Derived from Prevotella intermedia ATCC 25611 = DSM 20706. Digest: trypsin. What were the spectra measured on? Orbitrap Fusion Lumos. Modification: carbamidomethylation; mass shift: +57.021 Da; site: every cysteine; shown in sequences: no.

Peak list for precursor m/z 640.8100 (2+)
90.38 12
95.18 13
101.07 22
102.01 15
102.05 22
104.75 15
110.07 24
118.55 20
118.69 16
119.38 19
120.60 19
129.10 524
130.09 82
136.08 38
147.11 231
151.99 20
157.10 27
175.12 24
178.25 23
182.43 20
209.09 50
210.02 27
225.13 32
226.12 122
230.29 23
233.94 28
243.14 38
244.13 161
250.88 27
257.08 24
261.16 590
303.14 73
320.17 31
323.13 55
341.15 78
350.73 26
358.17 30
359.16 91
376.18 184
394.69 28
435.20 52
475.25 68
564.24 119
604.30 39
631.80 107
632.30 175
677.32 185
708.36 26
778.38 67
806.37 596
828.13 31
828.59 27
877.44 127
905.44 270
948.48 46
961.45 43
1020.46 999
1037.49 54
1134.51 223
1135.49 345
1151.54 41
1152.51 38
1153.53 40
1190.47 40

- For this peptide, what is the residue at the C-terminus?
  It is lysine (K).

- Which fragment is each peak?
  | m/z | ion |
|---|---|
| 147.11 | y1 |
| 261.16 | y2 |
| 376.18 | y3 |
| 475.25 | y4 |
| 604.30 | y5 |
| 961.45 | y8 |
| 320.17 | b2 |
| 435.20 | b3 |
| 564.24 | b4 |
| 677.32 | b5 |
| 806.37 | b6 |
| 905.44 | b7 |
| 1020.46 | b8 |
| 1134.51 | b9 |
| 129.10 | y1-H2O |
| 130.09 | y1-NH3 |
| 243.14 | y2-H2O |
| 244.13 | y2-NH3 |
| 358.17 | y3-H2O |
| 359.16 | y3-NH3 |
| 303.14 | b2-NH3 |
| 394.69 | b6-H2O(2+) |
| 778.38 | a6 |
| 877.44 | a7 |
| 631.80 | precursor-H2O(2+) |
| 632.30 | precursor-NH3(2+) |
| 102.05 | Imm-E |
| 136.08 | Imm-Y |

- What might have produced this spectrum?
  YRDEIEVDNK (99%)

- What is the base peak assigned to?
  The peak at m/z 1020.46 is assigned to b8, which represents the first 8 residues (YRDEIEVD), charge 1+.

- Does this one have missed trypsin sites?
  1, located after R2.

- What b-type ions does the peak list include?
  b2, b3, b4, b5, b6, b7, b8 and b9.